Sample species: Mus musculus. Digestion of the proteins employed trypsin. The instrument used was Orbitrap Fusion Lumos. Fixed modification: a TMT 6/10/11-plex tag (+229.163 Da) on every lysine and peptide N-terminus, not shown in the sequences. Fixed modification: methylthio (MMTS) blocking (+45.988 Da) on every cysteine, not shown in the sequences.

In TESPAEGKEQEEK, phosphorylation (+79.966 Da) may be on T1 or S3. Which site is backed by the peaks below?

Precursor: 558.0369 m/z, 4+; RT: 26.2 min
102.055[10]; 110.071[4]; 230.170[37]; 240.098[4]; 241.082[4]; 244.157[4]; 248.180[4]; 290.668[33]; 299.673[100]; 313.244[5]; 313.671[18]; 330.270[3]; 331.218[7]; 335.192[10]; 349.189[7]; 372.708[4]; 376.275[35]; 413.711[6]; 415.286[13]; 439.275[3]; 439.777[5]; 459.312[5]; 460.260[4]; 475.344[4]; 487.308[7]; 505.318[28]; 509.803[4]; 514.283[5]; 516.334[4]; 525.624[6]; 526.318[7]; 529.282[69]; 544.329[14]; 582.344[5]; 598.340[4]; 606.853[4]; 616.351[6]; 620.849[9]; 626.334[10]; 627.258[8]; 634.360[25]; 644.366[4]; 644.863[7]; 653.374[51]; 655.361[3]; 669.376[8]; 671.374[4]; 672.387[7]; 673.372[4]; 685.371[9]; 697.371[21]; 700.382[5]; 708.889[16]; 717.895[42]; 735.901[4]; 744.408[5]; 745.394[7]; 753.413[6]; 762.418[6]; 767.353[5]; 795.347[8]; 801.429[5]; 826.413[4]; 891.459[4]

Site assignment: S3 (TES[Phospho]PAEGKEQEEK). It is S3, and not T1, that fits b1+ at 331.218 and b2+ at 460.260.

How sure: 99%
Peak assignments: 102.055 imm(E); 230.170 intact tag; 244.157 y2-H2O++; 331.218 b1+; 372.708 y4-H2O++; 376.275 y1+; 415.286 int GK; 460.260 b2+; 487.308 y2-H2O+; 505.318 y2+; 526.318 int EGK-H2O; 529.282 b3-H3PO4+; 544.329 int EGK; 616.351 y3-H2O+; 620.849 b8-H3PO4++; 626.334 b4-H3PO4+; 627.258 b3+; 634.360 y3+; 644.366 y7-H2O++; 644.863 y7-NH3++; 653.374 y7++; 672.387 int GKEQ; 673.372 int EGKE; 685.371 b9-H3PO4++; 697.371 b5-H3PO4+; 708.889 y8-H2O++; 717.895 y8++; 744.408 y4-H2O+; 745.394 y4-NH3+; 753.413 y9++; 762.418 y4+; 767.353 a5+; 795.347 b5+; 826.413 b6-H3PO4+; 891.459 y5+